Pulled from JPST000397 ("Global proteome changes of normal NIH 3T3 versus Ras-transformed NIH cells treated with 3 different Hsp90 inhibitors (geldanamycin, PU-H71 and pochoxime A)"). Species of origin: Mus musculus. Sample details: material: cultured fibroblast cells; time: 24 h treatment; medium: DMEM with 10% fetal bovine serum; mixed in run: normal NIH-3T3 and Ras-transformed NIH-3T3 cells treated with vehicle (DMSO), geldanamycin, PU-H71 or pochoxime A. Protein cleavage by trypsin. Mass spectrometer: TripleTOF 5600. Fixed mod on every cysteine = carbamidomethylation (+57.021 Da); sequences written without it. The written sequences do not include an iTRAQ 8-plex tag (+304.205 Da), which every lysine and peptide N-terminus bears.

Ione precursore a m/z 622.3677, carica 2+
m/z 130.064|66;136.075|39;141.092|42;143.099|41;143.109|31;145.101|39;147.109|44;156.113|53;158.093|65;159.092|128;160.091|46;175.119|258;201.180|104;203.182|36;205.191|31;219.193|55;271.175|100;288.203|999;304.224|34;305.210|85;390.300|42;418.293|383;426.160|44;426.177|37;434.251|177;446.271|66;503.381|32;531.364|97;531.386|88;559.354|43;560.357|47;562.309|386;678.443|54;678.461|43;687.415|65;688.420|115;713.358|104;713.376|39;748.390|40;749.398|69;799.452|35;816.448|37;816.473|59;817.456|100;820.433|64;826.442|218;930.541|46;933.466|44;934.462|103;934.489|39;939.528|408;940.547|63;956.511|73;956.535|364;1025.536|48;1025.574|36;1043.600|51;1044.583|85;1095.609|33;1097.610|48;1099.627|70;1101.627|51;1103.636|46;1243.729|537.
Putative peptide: LIFYDLR
ID confidence: 0.90
Other possibilities: LLFYDIR (confidence 0.05)
Modified residues: only the fixed ones
Theoretical neutral mass: 1242.7279 Da
Mass error: -5.7 ppm
Matched intensity: 49%
Backbone bonds with an ion: 5 of 6
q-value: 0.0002
Measured neutral mass: 1242.721 Da
Assignments for the leading candidate: 288.20 y2, 1243.73 precursor, 418.29 b1, 956.54 b5, 175.12 y1, 826.44 y6, 713.36 y5, 271.18 y2-NH3, 531.39 b2, 305.21 cleaved tag, 158.09 y1-NH3, 678.44 b3, 390.30 a1, 136.08 Imm-Y, 503.38 a2